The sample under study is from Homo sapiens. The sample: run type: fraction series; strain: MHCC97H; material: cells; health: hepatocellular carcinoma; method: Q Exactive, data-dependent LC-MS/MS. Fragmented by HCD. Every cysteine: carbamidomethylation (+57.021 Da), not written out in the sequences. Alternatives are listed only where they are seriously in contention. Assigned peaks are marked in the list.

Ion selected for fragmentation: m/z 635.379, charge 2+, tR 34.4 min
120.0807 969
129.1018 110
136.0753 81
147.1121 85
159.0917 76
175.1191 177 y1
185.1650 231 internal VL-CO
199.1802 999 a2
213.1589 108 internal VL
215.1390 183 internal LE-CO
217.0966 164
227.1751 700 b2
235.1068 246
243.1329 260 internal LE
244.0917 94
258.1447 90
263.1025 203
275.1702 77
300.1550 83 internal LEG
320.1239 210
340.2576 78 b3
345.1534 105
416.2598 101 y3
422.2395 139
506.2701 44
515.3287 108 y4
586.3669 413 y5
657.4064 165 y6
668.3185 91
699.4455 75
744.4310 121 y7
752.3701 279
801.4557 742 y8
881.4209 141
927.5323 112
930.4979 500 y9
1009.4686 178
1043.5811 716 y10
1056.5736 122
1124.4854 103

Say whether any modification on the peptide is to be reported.
No modifications to list.

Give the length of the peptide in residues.
Length: 12 residues.

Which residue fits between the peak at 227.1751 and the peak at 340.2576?
The residue mass of leucine or isoleucine (L/I) is 113.0841, which matches the gap of 113.0825.

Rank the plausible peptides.
IILEGSAAVLQR
Assignment confidence: confident, 99%

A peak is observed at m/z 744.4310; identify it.
The peak at m/z 744.4310 belongs to y7, i.e. the last 7 residues (SAAVLQR), charge 1+.

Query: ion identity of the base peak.
You are looking at a2 at m/z 199.1802, which corresponds to the first 2 residues (II), charge 1+, minus CO.

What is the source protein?
cAMP-dependent protein kinase type I-alpha regulatory subunit (PRKAR1A, P10644), residues 294 to 305.

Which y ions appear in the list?
y1, y3, y4, y5, y6, y7, y8, y9 and y10.